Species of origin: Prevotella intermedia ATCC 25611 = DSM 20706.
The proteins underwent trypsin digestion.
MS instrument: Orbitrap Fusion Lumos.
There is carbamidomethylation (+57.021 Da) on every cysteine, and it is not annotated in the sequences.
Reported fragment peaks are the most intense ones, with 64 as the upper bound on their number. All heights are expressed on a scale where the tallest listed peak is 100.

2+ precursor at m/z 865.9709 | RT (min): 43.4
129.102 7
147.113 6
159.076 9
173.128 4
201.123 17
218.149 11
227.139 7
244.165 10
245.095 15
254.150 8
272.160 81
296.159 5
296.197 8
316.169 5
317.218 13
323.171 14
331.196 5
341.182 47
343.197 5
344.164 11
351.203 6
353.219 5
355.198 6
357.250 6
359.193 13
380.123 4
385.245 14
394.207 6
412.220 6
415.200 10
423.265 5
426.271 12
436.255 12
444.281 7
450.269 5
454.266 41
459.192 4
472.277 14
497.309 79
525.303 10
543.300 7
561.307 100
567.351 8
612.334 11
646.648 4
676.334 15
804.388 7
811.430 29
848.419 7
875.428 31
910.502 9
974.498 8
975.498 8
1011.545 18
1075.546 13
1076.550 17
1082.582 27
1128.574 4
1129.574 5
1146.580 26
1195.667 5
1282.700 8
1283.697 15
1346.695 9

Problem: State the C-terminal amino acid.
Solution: Lysine (K)

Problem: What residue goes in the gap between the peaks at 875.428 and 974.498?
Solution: They sit 99.070 apart, and that matches valine (V) (residue mass 99.068).

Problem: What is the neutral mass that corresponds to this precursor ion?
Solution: (m/z − 1.00728) × 2 = 1729.927 Da.

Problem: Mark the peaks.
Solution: y1+ +K at 147.113, y2+ +A at 218.149, y3+ +V at 317.218, y5+ +PM(+15.99) at 561.307, y6+ +D at 676.334, y7+ +Q at 804.388, y8+ +A at 875.428, y9+ +V at 974.498, y10+ +T at 1075.546, y11+ +A at 1146.580, y13+ +SI at 1346.695, b2+ +TG at 159.076, b3+ +I at 272.160, b4+ +I at 385.245, b5+ +S at 472.277, y1-H2O+ at 129.102, y2-NH3+ at 201.123, y5-CH4SO+ at 497.309, y6-CH4SO+ at 612.334, y8-CH4SO+ at 811.430, y9-CH4SO+ at 910.502, y10-CH4SO+ at 1011.545, y11-CH4SO+ at 1082.582, y11-H2O+ at 1128.574, y12-CH4SO+ at 1195.667, y13-CH4SO+ at 1282.700, b3-H2O+ at 254.150, b5-H2O+ at 454.266, b6-H2O+ at 567.351, a3+ at 244.165, a4+ at 357.250, a5+ at 444.281, internal-PM(+15.99) at 245.095, internal-ATVA at 343.197, internal-PM(+15.99)V at 344.164, internal-PM(+15.99)VA at 415.200, internal-DPM(+15.99)V at 459.192, y9+ isotope at 975.498, y10+ isotope at 1076.550, y11-H2O+ isotope at 1129.574

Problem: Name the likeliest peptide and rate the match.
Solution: TGIISIATVAQDPM(+15.99)VAK, probability 0.99

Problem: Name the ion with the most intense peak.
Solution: mz=561.307; ion=y5+; description=the last 5 residues (PMVAK), charge 1+

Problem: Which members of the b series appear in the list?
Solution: b2, b3, b4 and b5.

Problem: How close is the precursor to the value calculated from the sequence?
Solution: Calculated m/z 865.9715 implies an error of -0.7 ppm.